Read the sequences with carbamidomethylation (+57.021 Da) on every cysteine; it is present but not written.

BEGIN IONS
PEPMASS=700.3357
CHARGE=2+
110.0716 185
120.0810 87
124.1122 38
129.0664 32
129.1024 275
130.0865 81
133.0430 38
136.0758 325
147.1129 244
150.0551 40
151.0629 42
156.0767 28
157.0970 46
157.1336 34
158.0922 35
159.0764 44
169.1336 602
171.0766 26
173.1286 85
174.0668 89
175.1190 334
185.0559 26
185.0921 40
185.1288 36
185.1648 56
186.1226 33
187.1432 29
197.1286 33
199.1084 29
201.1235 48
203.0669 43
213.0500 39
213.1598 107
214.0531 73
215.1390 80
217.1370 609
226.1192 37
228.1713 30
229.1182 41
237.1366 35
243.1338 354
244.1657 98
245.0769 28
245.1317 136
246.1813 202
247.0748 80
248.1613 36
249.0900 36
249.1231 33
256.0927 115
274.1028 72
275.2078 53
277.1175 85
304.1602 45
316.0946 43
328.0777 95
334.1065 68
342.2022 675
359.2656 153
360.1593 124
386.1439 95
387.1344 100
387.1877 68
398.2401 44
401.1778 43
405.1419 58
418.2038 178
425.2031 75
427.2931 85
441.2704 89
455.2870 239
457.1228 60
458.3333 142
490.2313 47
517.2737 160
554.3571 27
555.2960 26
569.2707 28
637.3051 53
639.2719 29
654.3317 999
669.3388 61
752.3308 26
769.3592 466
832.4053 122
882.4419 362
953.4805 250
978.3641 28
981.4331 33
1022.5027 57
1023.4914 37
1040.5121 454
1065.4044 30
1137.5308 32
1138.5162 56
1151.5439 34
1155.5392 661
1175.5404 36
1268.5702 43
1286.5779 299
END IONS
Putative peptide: IMDSALDHVNER (high)
PTMs: none
Monoisotopic mass: 1398.6562 Da
Error: +0.5 ppm
Intensity explained: 52%
Measured neutral mass: 1398.657 Da
Residues the ladder does not order: none
What each peak is: imm H = 110.07, internal AL-CO = 157.13, y1-NH3 = 158.09, internal SA = 159.08, y1 = 175.12, internal DS-H2O = 185.06, internal AL = 185.13, internal LD-CO = 201.12, internal DS = 203.07, a2 = 217.14, internal LD = 229.12, internal HV = 237.14, b2 = 245.13, internal MD = 247.07, internal DSA-H2O = 256.09, internal DSA = 274.10, y2 = 304.16, internal MDS-H2O = 316.09, internal MDS = 334.11, b3 = 360.16, internal DSAL = 387.19, y3-NH3 = 401.18, internal MDSA = 405.14, y3 = 418.20, y4 = 517.27, y10-H2O(2+) = 569.27, y5-NH3 = 637.31, y5 = 654.33, y6-NH3 = 752.33, y6 = 769.36, y7 = 882.44, y8 = 953.48, y9-H2O = 1022.50, y9-NH3 = 1023.49, y9 = 1040.51, y10-H2O = 1137.53, y10-NH3 = 1138.52, y10 = 1155.54, y11-H2O = 1268.57, y11 = 1286.58

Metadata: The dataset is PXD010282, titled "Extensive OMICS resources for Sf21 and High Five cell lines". Species listed for the study: Spodoptera frugiperda and Trichoplusia ni. The protease used was trypsin. Where isotope peaks gave a fragment's charge, it was converted to its singly charged m/z.